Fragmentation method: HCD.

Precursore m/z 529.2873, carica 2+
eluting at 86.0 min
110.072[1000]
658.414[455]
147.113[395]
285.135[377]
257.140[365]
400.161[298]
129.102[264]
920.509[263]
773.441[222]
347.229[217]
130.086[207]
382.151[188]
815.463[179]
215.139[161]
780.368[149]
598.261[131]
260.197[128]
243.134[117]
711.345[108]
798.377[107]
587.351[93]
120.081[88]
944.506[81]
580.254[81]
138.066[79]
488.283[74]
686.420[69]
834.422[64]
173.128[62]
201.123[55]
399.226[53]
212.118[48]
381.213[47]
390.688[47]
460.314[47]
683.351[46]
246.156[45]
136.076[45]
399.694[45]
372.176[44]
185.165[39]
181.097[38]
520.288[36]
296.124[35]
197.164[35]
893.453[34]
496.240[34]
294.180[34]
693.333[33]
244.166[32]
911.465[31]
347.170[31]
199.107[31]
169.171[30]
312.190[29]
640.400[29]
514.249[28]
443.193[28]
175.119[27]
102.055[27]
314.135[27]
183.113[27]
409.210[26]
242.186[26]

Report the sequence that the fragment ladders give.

A precursor at m/z 529.2873 with charge 2+ means a neutral mass of 1056.560 Da.

We read the y series from the C-terminus, starting from water plus a proton (19.018):
y1 147.113: +128.095 = K
y2 260.197: +113.084 = L/I
y3 347.229: +87.032 = S
y4 460.314: +113.085 = L/I
y6 658.414: +198.100 = possibly P + T (order not shown)
y7 773.441: +115.027 = D
y8 920.509: +147.068 = F
End of the y ladder to MH+: 137.06 = H

From a start of one proton (1.007), the b ions read from the N-terminal end:
b2 285.135: +284.128 = possibly F + H (order not shown)
b3 400.161: +115.026 = D
b5 598.261: +198.100 = possibly P + T (order not shown)
b6 711.345: +113.084 = L/I
b7 798.377: +87.032 = S
b8 911.465: +113.088 = L/I
(MH+ - H2O) less the final b ion: 128.09 = K

Reading, N- to C-terminus: HFD(198.100 Da)LSLK (unresolved stretches are given as masses). I and L are not distinguished.

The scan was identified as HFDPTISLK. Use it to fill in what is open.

- PT: calculated 198.100, observed 198.100
Whole peptide: calculated 1056.560 Da, measured 1056.560.

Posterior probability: 99%
Peaks accounted for: 110.072 [Imm-H], 120.081 [Imm-F], 129.102 [y_1-H2O], 130.086 [y_1-NH3], 147.113 [y_1], 173.128 [internal IS-CO], 181.097 [internal PT-H2O], 183.113 [internal IS-H2O], 199.107 [internal PT], 201.123 [internal IS], 215.139 [internal TI], 242.186 [y_2-H2O], 257.140 [a_2], 260.197 [y_2], 285.135 [b_2], 294.180 [internal PTI-H2O], 296.124 [internal DPT-H2O], 312.190 [internal PTI], 314.135 [internal DPT], 347.170 [b_6-H2O 2+], 347.229 [y_3], 382.151 [b_3-H2O], 390.688 [b_7-H2O 2+], 399.226 [internal PTIS], 399.694 [b_7 2+], 400.161 [b_3], 460.314 [y_4], 520.288 [precursor-H2O 2+], 580.254 [b_5-H2O], 598.261 [b_5], 640.400 [y_6-H2O], 658.414 [y_6], 683.351 [a_6], 693.333 [b_6-H2O], 711.345 [b_6], 773.441 [y_7], 780.368 [b_7-H2O], 798.377 [b_7], 893.453 [b_8-H2O], 911.465 [b_8], 920.509 [y_8]